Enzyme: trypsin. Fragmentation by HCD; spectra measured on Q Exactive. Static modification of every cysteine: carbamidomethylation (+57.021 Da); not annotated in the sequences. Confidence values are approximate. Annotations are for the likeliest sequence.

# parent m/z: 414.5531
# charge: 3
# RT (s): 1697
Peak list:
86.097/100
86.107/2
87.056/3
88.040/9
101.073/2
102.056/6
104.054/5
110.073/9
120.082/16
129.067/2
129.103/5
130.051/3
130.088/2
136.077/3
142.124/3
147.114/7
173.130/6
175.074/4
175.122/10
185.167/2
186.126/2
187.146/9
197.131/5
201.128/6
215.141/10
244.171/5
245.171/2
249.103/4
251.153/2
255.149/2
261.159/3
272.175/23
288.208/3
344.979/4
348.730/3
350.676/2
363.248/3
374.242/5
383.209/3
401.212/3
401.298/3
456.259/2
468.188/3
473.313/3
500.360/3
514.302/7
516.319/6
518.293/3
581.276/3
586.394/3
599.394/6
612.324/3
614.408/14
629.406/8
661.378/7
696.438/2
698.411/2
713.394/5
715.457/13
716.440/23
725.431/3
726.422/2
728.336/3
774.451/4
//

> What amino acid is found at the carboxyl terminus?
Arginine, symbol R.

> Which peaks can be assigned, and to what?
175.122 -> y1 +R, 272.175 -> y2 +P, 401.212 -> y3 +E, 514.302 -> y4 +I, 661.378 -> y5 +F, 774.451 -> y6 +L, 456.259 -> y7++ +H, 468.188 -> b4, 581.276 -> b5 +L, 728.336 -> b6 +F, 255.149 -> y2-NH3, 383.209 -> y3-H2O, 88.040 -> a1, 175.074 -> a2, 251.153 -> int. HL, 261.159 -> int. LF, 86.097 -> imm. L/I, 101.073 -> imm. Q, 102.056 -> imm. E, 110.073 -> imm. H, 120.082 -> imm. F

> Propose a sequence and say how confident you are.
DSQHLFIEPR - 0.99

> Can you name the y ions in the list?
y1, y2, y3, y4, y5, y6 and y7.

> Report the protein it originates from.
Gem-associated protein 5 (GEMIN5, Q8TEQ6), residues 143 to 152.